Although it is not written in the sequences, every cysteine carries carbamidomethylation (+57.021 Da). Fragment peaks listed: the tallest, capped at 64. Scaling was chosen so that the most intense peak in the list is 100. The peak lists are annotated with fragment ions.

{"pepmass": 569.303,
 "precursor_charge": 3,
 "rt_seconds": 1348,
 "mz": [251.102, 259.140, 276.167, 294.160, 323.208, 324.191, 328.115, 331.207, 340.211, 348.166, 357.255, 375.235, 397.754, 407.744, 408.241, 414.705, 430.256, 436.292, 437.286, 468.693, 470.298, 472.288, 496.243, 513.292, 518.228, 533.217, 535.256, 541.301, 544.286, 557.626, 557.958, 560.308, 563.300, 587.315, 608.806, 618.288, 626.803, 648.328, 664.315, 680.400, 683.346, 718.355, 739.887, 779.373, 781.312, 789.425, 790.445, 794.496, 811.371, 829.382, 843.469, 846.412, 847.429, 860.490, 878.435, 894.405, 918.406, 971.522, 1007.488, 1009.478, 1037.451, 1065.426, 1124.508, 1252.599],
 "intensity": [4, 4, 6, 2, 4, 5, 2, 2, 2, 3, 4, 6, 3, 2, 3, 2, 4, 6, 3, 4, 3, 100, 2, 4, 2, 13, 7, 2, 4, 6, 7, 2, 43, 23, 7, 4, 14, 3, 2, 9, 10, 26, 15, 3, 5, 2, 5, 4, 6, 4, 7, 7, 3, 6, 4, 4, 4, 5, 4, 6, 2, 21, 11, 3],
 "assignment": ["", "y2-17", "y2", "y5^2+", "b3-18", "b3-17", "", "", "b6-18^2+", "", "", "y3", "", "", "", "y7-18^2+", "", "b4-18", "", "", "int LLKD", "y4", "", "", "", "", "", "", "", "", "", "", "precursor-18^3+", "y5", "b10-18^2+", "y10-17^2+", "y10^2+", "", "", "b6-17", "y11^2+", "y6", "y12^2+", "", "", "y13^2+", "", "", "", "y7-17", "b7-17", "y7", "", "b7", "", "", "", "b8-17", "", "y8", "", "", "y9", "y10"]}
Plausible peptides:
- QVLLKDYQMDPVTR (99%)
Modifications: none | Molecular formula: C75H124N20O23S | Calculated monoisotopic mass: 1704.8869 Da | Share of listed intensity explained: 69% | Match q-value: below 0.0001 | Source protein: Large ribosomal subunit protein bL25 (rplY, Q1D293) | Position in protein: 76-89 | Precursor neutral mass: 1704.887 Da

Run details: Taxonomy: Myxococcus xanthus DK 1622. Sample details: strain: DK1622 background; material: cells. Proteins were proteolysed with trypsin. MS instrument: Orbitrap Exploris 480 | fragmentation: HCD.